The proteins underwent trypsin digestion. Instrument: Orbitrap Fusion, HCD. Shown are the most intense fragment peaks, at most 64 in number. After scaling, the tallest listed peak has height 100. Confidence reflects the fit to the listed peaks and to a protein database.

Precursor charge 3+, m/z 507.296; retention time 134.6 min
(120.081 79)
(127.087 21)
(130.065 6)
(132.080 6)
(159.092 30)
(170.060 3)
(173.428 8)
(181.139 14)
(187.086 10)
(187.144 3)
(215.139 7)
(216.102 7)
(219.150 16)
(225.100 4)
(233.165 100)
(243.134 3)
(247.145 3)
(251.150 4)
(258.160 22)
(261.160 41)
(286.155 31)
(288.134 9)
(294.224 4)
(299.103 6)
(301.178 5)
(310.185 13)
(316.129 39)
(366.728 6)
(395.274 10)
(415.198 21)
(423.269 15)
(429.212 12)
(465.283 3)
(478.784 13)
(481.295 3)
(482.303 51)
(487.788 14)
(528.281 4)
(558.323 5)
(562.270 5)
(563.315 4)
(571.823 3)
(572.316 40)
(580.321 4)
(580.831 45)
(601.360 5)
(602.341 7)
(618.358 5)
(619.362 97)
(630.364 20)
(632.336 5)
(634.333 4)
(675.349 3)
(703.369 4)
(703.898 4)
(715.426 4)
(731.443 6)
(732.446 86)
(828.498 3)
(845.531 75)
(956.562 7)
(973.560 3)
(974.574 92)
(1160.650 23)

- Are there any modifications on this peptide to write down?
  Yes, it carries a heavy SILAC label on R12.

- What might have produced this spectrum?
  LFVWEILHSTIR(+6) (prob. 99%)

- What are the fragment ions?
  233.165 -> a2, 619.362 -> y5, 974.574 -> y8, 732.446 -> y6, 120.081 -> Imm-F, 845.531 -> y7, 482.303 -> y4, 580.831 -> y9^2, 261.160 -> b2, 572.316 -> y9-NH3^2, 316.129 -> int WE, 286.155 -> int VW, 159.092 -> Imm-W, 1160.650 -> y9, 258.160 -> int VW-CO, 415.198 -> int VWE, 630.364 -> y10^2, 219.150 -> int FV-CO, 423.269 -> y7^2, 181.139 -> y1, 487.788 -> y8^2, 310.185 -> y5^2, 478.784 -> y8-H2O^2, 429.212 -> int WEI, 395.274 -> y3, 288.134 -> int WE-CO, 956.562 -> y8-H2O, 215.139 -> int TI, 602.341 -> y5-NH3, 366.728 -> y6^2, 562.270 -> int FVWE, 301.178 -> y5-H2O^2, 528.281 -> int VWEI, 703.898 -> y11^2, 225.100 -> int HS, 251.150 -> int LH, 715.426 -> y6-NH3, 294.224 -> y2, 828.498 -> y7-NH3, 243.134 -> int EI, 675.349 -> b5, 571.823 -> y9-H2O^2, 187.144 -> int TI-CO, 247.145 -> int FV

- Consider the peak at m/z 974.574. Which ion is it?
  The ion y8 accounts for m/z 974.574: the last 8 residues (EILHSTIR), charge 1+.

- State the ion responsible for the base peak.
  That peak, m/z 233.165, is a2: the first 2 residues (LF), charge 1+, minus CO.